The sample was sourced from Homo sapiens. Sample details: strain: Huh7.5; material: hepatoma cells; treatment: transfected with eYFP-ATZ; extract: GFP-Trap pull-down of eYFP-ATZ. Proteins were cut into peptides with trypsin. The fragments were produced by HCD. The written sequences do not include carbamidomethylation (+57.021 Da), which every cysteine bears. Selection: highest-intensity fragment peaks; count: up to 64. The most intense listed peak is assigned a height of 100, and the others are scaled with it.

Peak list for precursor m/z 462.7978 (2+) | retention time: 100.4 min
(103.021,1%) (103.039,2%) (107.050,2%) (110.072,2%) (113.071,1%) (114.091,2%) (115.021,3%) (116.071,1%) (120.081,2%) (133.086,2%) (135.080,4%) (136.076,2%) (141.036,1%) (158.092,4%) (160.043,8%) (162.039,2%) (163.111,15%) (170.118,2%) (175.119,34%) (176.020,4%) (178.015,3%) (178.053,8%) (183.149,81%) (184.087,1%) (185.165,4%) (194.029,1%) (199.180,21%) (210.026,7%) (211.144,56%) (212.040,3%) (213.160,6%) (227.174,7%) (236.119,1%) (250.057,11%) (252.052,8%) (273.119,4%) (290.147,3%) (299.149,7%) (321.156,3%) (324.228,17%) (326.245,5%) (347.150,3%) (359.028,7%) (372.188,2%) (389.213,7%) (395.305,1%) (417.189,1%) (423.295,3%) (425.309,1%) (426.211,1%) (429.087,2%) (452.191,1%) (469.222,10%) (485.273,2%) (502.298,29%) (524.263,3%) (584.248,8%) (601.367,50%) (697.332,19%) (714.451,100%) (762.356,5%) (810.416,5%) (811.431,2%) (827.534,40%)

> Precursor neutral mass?
It comes to 923.581 Da, via (m/z − 1.00728) × 2.

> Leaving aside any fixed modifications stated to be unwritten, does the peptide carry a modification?
No, there is none to report.

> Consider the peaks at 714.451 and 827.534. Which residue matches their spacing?
Gap 113.083: leucine or isoleucine (L/I), residue mass 113.084.

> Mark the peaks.
175.12: y1 +R
290.15: y2 +D
389.21: y3 +V
502.30: y4 +L
601.37: y5 +V
714.45: y6 +L
827.53: y7 +L
211.14: b2 +PL
324.23: b3 +L
423.30: b4 +V
158.09: y1-NH3
273.12: y2-NH3
372.19: y3-NH3
485.27: y4-NH3
183.15: a2
395.31: a4
185.17: LV-CO internal
199.18: LL-CO internal
213.16: LV internal
227.17: LL internal
326.25: LLV internal
425.31: LVLV internal

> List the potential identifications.
PLLVLVDR - confident

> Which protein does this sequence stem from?
Sec1 family domain-containing protein 1 (SCFD1, Q8WVM8), residues 256 to 263.

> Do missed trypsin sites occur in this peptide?
It has none.

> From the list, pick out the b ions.
b2, b3 and b4.

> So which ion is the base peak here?
The annotation at m/z 714.451 is y6, which stands for the last 6 residues (LVLVDR), charge 1+.